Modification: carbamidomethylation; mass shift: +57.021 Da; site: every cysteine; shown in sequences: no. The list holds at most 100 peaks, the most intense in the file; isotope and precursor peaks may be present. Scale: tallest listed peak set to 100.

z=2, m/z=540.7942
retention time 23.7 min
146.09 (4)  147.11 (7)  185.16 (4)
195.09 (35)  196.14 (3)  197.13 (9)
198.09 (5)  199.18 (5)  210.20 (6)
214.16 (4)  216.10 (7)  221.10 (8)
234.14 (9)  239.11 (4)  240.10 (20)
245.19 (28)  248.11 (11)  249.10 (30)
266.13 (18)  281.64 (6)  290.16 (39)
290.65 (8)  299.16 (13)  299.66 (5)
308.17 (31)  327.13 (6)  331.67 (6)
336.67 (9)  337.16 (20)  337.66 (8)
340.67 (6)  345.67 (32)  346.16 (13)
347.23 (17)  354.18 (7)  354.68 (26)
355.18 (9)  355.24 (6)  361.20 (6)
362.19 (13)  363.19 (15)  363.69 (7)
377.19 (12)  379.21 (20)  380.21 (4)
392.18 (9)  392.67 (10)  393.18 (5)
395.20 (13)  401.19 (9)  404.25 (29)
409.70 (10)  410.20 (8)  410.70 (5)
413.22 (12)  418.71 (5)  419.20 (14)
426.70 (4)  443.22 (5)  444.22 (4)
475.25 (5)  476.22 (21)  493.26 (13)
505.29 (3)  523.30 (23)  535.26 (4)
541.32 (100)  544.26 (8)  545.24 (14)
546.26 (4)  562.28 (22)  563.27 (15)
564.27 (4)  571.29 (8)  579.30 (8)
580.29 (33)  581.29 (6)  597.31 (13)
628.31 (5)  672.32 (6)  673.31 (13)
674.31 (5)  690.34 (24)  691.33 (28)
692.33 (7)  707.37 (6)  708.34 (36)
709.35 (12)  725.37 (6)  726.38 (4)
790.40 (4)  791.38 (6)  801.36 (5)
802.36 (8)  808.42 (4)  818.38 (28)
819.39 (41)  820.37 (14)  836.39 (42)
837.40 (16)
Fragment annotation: 198.09 internal SQ-H2O, 216.10 internal SQ, 245.19 y2, 248.11 b2-H2O, 249.10 b2-NH3, 266.13 b2, 281.64 b6-H2O^2, 290.65 b6^2, 308.17 internal HLG, 345.67 b7-H2O^2, 346.16 b7-NH3^2, 354.68 b7^2, 355.18 b7^2 M+1, 355.24 y3-H2O, 361.20 b3-H2O, 362.19 b3-NH3, 379.21 b3, 380.21 b3 M+1, 409.70 b8-H2O^2, 410.20 b8-H2O^2 M+1, 410.70 b8-H2O^2 M+2, 418.71 b8^2, 419.20 b4-NH3, 475.25 b9^2, 476.22 b5-NH3, 493.26 b5, 562.28 b6-H2O, 563.27 b6-NH3, 564.27 b6-NH3 M+1, 580.29 b6, 581.29 b6 M+1, 690.34 b7-H2O, 691.33 b7-NH3, 692.33 b7-NH3 M+1, 708.34 b7, 709.35 b7 M+1, 818.38 b8-H2O, 819.39 b8-NH3, 836.39 b8
Candidates:
1. QHLGGSQQLL: 99%
Mods: none; Molecular formula: C46H77N15O15; Precursor mass error: +1.4 ppm; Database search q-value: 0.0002; From protein: Semenogelin-2 (SEMG2, Q02383); Cleavage: one end was not made by the enzyme; Residues whose order the peaks leave open: Q1-H2

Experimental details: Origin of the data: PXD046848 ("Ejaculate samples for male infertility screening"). The analysed material came from Homo sapiens. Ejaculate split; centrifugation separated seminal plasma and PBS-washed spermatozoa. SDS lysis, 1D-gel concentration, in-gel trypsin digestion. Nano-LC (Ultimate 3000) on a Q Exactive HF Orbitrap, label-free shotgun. Recorded for this sample: material: seminal plasma; clinical group: healthy normozoospermic fertile. The sample was digested using trypsin. The mass spectrometer was Q Exactive HF.